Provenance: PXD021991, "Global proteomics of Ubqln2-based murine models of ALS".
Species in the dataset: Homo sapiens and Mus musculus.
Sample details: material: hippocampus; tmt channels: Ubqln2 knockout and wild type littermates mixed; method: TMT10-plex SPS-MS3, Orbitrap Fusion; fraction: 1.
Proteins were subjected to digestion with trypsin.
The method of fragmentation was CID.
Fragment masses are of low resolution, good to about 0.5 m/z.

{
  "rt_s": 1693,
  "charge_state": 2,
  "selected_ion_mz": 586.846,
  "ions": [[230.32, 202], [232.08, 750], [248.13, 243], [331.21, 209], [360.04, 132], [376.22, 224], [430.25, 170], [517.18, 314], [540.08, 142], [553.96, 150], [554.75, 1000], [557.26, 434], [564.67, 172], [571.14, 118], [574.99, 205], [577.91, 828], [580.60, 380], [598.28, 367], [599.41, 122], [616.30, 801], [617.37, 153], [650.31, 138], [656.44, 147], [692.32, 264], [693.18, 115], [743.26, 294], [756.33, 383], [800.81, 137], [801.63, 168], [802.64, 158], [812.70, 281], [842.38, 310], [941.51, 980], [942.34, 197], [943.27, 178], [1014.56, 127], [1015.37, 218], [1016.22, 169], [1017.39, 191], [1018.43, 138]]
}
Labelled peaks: y2 +GR = 232.08, y5 +PVE = 557.26, y6 +V = 656.44, y7 +S = 743.26, y8 +V = 842.38, b1 +(+229.16)-T = 331.21, b2 +V = 430.25, b3 +S = 517.18, b4 +V = 616.30, b7 +PVE = 941.51, b4-H2O = 598.28, parent-H2O(2+) = 577.91, b4-H2O 13C = 599.41, b4 13C = 617.37, b7 13C = 942.34
Ranking: {"(+229.16)-TVSVPVEGR": "99%"}
Elemental formula: C48[13C]4H90N13[15N]O16
Bond coverage: 5 of 8
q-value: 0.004
Order not fixed by the main ion series: P5-E7, G8-R9